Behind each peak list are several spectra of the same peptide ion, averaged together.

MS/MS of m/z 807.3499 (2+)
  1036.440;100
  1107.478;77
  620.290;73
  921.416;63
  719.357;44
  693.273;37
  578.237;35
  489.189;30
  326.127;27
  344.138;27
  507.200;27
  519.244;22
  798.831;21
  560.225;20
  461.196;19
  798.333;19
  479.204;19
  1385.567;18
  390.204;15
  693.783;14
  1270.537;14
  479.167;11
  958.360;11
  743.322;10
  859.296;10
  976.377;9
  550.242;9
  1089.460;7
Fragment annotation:
ion	m/z
y3 +NTR	390.20
y4 +E	519.24
y5 +T	620.29
y6 +V	719.36
y8 +N(deam)S	921.42
y9 +D	1036.44
y10 +A	1107.48
y11 +Y	1270.54
y12 +D	1385.57
b3 +EVD	344.14
b4 +Y	507.20
b5 +A	578.24
y10-H2O	1089.46
b3-H2O	326.13
b4-H2O	489.19
b5-H2O	560.23
b9-H2O	976.38
a4	479.20
a5	550.24
parent-H2O++	798.33
parent-NH3++	798.83
Putative IDs:
- EVDYADN(deam)SVTENTR 99%
Theoretical neutral mass: 1612.6853 Da
Explained intensity: 86%
Bond coverage: 9 of 13

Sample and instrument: organism=Zea mays. Fragmentation method: CID.